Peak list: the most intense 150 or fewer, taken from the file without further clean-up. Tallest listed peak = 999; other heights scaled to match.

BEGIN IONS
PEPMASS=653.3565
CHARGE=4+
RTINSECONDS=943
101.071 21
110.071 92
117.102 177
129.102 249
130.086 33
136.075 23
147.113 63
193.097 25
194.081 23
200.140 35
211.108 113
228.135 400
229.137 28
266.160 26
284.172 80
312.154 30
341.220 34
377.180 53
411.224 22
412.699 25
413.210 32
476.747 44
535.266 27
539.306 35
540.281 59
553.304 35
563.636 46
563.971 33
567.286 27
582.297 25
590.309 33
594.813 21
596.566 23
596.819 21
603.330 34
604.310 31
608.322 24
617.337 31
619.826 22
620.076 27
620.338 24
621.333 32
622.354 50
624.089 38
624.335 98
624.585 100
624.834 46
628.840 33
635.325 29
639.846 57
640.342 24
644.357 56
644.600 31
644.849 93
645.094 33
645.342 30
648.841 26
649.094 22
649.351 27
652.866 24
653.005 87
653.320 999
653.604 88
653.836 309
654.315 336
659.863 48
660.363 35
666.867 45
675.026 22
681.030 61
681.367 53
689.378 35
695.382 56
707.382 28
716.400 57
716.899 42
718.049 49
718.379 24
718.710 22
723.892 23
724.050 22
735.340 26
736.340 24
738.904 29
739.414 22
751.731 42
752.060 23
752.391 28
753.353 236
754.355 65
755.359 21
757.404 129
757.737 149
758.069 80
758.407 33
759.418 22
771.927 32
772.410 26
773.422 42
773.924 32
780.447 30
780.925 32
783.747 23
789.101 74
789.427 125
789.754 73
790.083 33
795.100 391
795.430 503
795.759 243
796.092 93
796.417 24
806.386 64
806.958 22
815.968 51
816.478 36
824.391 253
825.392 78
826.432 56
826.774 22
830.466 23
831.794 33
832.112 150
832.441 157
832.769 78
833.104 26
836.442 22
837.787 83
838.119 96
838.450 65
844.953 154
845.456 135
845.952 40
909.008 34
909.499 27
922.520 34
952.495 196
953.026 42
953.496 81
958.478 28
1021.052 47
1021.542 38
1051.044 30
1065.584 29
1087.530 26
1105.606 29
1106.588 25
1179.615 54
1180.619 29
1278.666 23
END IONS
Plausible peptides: {"VQLTQHSKPDVVVNIKAPNEEHK": "99%"}
Elemental formula: C114H188N34O36
Calculated mass: 2609.3925 Da
Precursor error: +1.7 ppm
Source protein: Desulfoferrodoxin, ferrous iron-binding site (rbo, Q6LY36)
Location: 69-91
Species: Methanococcus maripaludis
Observed mass: 2609.397 Da
Order taken from the database: T4-Q5, P9-D10, P18-E20
Ions assigned: 147.113 y1, 284.172 y2, 413.210 y3, 753.353 y6, 377.180 y6++, 824.391 y7, 412.699 y7++, 952.495 y8, 476.747 y8++, 1065.584 y9, 1179.615 y10, 590.309 y10++, 1278.666 y11, 639.846 y11++, 689.378 y12++, 738.904 y13++, 844.953 y15++, 563.636 y15+++, 909.008 y16++, 1021.052 y18++, 681.030 y18+++, 757.404 y20+++, 795.100 y21+++, 837.787 y22+++, 228.135 b2, 341.220 b3, 707.382 b6, 922.520 b8, 617.337 b11++, 666.867 b12++, 716.400 b13++, 773.422 b14++, 129.102 y1-H2O, 130.086 y1-NH3, 266.160 y2-H2O, 735.340 y6-H2O, 806.386 y7-H2O, 836.442 y15-NH3++, 211.108 b2-NH3, 553.304 b5-NH3, 608.322 b11-H2O++, 200.140 a2, 648.841 precursor-H2O++++, 649.094 precursor-NH3++++, 312.154 internal PDV, 411.224 internal PDVV, 624.335 internal PDVVVN, 101.071 Q immonium, 110.071 H immonium, 229.137 b2 iso1, 563.971 y15+++ iso1, 640.342 y11++ iso1, 649.351 precursor-NH3++++ iso1, 681.367 y18+++ iso1, 716.899 b13++ iso1, 736.340 y6-H2O iso1, 754.355 y6 iso1, 755.359 y6 iso2, 757.737 y20+++ iso1, 758.069 y20+++ iso2, 758.407 y20+++ iso3, 773.924 b14++ iso1, 795.430 y21+++ iso1, 795.759 y21+++ iso2, 796.092 y21+++ iso3, 825.392 y7 iso1, 838.119 y22+++ iso1, 838.450 y22+++ iso2, 845.456 y15++ iso1, 845.952 y15++ iso2, 953.496 y8 iso1, 1180.619 y10 iso1

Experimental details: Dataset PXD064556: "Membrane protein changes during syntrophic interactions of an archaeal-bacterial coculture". Organisms in this study: Nitratidesulfovibrio vulgaris str. Hildenborough and Methanococcus maripaludis S2. The protein sample was treated with trypsin for digestion. Note that the data were acquired on Orbitrap Exploris 480 with HCD fragmentation.